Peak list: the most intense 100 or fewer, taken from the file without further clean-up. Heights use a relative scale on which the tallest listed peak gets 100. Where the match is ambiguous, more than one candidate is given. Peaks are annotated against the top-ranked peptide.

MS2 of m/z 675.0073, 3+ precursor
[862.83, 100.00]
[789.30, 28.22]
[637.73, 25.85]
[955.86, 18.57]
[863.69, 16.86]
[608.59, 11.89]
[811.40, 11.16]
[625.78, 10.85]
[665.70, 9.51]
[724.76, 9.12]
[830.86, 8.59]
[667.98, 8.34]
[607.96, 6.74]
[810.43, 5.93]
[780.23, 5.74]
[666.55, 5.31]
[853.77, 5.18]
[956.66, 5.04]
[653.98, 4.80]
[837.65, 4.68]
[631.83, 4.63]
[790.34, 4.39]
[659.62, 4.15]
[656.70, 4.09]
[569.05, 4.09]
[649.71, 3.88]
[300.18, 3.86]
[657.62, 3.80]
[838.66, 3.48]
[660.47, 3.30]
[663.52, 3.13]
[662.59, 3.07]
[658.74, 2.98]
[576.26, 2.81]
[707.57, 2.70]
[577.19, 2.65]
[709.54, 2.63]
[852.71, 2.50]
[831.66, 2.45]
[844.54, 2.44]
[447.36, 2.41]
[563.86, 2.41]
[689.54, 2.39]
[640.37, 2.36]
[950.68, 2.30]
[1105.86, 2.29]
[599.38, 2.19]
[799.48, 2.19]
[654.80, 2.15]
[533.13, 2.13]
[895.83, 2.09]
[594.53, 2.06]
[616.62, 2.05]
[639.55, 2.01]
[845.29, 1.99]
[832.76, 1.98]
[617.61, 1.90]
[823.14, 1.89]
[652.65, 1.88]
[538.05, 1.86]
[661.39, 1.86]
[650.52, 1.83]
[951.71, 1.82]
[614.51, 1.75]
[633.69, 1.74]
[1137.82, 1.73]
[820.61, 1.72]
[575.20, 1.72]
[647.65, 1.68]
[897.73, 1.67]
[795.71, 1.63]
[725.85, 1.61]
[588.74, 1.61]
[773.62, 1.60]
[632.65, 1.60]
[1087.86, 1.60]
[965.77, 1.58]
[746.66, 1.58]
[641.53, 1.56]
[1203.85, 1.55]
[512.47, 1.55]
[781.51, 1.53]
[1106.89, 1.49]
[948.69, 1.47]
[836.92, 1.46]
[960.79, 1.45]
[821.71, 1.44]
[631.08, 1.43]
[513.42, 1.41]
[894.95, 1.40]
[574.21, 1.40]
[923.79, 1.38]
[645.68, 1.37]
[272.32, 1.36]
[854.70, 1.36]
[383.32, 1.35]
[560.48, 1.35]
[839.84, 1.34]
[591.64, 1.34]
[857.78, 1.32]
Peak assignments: b2 (300.18); b3 (447.36); b4 (576.26); y16^3+ (637.73); y11^2+ (639.55); y12^2+ (667.98); y13^2+ (724.76); y14^2+ (789.30); b14^2+ (810.43); y15^2+ (862.83); y16^2+ (955.86)
Likeliest peptide: IWM(ox)ELGTLDQISESEKK
Certainty: 99%
PTMs: oxidation on M3
Molecular formula: C88H143N21O31S
Monoisotopic mass: 2021.9980 Da
Precursor error: +1.0 ppm
Matched intensity: 44%
Bond coverage: 7 of 16
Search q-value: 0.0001
Protein match: UTP--glucose-1-phosphate uridylyltransferase (SELMODRAFT_174313, D8RTW0)
Location: 15-31
Organism: Selaginella moellendorffii
Precursor neutral mass: 2022.000 Da

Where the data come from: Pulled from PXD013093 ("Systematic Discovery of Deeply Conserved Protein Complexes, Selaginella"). Derived from Selaginella moellendorffii. Recorded for this sample: run type: fraction series; material: green tissue; extract: native protein extract, size exclusion chromatography; fraction: SEC fraction 26. Peptides were generated by digestion with trypsin. Instrument for these spectra: Orbitrap Fusion Lumos. Expect fragment mass errors of up to 0.5 m/z.